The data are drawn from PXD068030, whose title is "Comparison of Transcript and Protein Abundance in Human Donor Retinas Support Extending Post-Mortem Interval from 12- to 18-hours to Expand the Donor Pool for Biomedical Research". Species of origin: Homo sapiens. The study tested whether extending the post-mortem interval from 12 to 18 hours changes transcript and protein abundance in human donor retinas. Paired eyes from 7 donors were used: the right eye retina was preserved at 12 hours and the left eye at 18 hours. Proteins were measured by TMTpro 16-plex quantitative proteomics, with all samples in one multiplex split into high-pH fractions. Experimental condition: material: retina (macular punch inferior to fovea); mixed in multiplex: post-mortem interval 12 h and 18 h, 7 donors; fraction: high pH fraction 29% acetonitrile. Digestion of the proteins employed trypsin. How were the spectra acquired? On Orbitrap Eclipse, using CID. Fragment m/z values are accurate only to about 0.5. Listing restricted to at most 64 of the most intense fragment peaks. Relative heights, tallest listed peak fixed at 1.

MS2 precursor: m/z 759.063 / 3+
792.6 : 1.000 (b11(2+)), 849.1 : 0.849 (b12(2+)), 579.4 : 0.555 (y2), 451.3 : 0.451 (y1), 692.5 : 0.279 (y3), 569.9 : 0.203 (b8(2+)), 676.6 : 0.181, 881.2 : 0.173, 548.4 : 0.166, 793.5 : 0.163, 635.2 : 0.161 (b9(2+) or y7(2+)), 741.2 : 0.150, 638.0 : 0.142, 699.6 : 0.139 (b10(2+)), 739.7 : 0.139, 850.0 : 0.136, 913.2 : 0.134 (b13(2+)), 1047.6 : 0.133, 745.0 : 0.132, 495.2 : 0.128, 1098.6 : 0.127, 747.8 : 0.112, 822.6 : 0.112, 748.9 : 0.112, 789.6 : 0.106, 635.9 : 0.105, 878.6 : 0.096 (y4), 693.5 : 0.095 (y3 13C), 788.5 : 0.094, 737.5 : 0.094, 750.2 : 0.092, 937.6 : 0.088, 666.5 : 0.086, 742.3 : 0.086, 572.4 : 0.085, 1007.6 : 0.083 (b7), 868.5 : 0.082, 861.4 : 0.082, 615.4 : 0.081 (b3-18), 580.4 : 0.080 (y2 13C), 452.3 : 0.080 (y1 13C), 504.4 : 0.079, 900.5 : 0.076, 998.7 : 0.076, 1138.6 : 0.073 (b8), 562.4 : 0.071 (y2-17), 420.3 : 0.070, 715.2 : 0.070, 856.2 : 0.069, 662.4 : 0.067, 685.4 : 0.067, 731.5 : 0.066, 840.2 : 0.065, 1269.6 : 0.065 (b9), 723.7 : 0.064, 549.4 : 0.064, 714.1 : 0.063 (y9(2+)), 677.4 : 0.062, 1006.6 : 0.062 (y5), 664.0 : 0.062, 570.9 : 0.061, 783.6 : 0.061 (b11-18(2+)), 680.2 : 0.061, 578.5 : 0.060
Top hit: (tmtpro)-AQEESSAMMQWLQK(tmtpro)
Conf.: very strong, 99%
Not ruled out: none in contention
Chemical formula: C86[13C]14H161N21[15N]4O30S2 | Backbone bonds with an ion: 8 of 13 | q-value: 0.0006 | Protein match: Dystonin (DST, Q03001) | Location: 4518-4531 | Neutral mass: 2274.167 Da | Order not shown by the fragments: A1-S5, S6-A7